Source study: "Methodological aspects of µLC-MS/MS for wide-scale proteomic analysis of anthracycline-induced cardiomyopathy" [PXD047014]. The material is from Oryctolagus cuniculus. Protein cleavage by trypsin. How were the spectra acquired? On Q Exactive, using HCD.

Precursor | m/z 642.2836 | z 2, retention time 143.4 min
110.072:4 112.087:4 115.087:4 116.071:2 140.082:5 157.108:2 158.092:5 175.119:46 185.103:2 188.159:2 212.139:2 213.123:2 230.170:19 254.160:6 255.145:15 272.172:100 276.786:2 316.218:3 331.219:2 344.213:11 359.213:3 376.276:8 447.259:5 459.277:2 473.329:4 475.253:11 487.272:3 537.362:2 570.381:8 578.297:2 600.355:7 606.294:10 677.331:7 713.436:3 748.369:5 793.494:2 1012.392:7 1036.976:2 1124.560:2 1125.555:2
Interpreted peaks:
112.087  imm R-NH3
157.108  y1-H2O
158.092  y1-NH3
175.119  y1
230.170  tag ion
254.160  y2-H2O
255.145  y2-NH3
272.172  y2
316.218  a1
344.213  b1
447.259  a2
475.253  b2
578.297  a3
606.294  b3
677.331  b4
748.369  b5
1012.392  b7
Matches:
1. (tmt)-NMMAAC(mmts)DPR: 0.99
Share of listed intensity explained: 78%; Cleavages seen: 7 of 8; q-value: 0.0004; Measured neutral mass: 1282.553 Da; Residues whose order the peaks leave open: C6-D7